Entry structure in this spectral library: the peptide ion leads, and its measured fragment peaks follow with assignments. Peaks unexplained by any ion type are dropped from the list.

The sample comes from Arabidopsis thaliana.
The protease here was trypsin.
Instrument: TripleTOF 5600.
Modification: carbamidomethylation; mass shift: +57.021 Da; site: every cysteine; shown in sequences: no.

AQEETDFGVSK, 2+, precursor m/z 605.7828
120.079 58 <imm(F)>;
129.103 33 <y1-H2O>;
147.111 33 <y1>;
183.076 140 <b2-NH3>;
200.099 184 <b2>;
217.082 41 <int TD>;
234.142 115 <y2>;
312.118 74 <b3-NH3>;
320.125 50 <int DFG>;
329.143 99 <b3>;
390.237 175 <y4>;
421.172 58 <int TDFG>;
458.186 58 <b4>;
537.303 175 <y5>;
597.278 13 <precursor-NH3(2+)>;
652.336 164 <y6>;
753.380 250 <y7>;
864.405 58 <y8-H2O>;
882.417 276 <y8>;
977.428 41 <b9>;
993.458 181 <y9-H2O>;
1011.464 999 <y9>;
1122.500 190 <y10-NH3>
Confidence: high, 99%